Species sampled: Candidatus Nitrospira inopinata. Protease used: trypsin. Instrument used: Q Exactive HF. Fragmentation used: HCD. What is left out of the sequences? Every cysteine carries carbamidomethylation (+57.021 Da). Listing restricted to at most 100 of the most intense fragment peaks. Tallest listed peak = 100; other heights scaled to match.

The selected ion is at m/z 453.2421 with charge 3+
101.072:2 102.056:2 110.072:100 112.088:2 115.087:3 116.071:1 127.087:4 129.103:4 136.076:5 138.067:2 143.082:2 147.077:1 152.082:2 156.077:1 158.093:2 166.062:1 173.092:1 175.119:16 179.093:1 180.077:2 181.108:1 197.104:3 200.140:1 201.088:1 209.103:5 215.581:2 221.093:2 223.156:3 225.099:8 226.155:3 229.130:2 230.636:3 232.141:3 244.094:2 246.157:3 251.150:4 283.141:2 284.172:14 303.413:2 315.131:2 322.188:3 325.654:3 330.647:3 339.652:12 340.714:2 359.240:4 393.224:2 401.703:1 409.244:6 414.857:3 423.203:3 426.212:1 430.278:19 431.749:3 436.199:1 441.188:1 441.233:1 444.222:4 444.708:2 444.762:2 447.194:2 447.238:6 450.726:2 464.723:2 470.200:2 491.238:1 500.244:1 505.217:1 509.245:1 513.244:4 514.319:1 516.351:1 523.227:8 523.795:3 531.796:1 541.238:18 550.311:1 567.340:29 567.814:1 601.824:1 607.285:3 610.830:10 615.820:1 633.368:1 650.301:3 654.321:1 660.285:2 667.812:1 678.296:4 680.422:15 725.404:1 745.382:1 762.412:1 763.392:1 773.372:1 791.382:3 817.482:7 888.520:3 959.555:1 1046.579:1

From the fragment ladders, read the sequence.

The neutral mass is 1356.704 Da for the 3+ precursor at m/z 453.2421.

The y-ion series, read from the C-terminus, with a start of 19.018 (water plus a proton):
y1 175.119: +156.101 = R
y2 246.157: +71.038 = A
y3 359.240: +113.083 = L/I
y4 430.278: +71.038 = A
y5 567.340: +137.062 = H
y6 680.422: +113.082 = L/I
y7 817.482: +137.060 = H
y8 888.520: +71.038 = A
y9 959.555: +71.035 = A
y10 1046.579: +87.024 = S
Step from the last y ion to MH+: 311.13 = a gap, not read here

b series, read from the N-terminus, starting from a proton (1.007):
b2 225.099: +224.092 = a gap consistent with H + S
b? 470.200: +245.101 = a gap consistent with M + N
b? 541.238: +71.038 = A
b? 678.296: +137.058 = H
b? 791.382: +113.086 = L/I

The complement of y 1046.579 lies 87.04 from b 225.099: S

Sequence with mass gaps: {224.092}SSAAHLHALAR. L is written for L/I.

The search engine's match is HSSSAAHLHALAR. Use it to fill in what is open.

224.092 = HS (calculated 224.091)
Peptide mass: 1356.701 Da (calculated).

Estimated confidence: near certain, 99%
Matched peaks:
ion	m/z
y1	175.12
y2	246.16
y3	359.24
y4	430.28
y5	567.34
y5^2	284.17
y6	680.42
y6^2	340.71
y7	817.48
y7^2	409.24
y8	888.52
y8^2	444.76
y9	959.56
y10	1046.58
y10^2	523.80
y12^2	610.83
b2	225.10
b5	470.20
b6	541.24
b7	678.30
b7^2	339.65
b8	791.38
b9^2	464.72
b10^2	500.24
y1-NH3	158.09
y2-NH3	229.13
y5-NH3	550.31
y12-H2O^2	601.82
b6-H2O	523.23
b7-H2O	660.29
b7-H2O^2	330.65
b8-H2O	773.37
b10-H2O^2	491.24
a2	197.10
a6	513.24
a7	650.30
precursor-H2O^3	447.24
int. AA-CO	115.09
int. AA	143.08
int. AH-CO	181.11
int. AH	209.10
int. HL-CO	223.16
int. HL	251.15
int. AHL	322.19
int. AAHL	393.22
immonium H	110.07
immonium R-NH3	112.09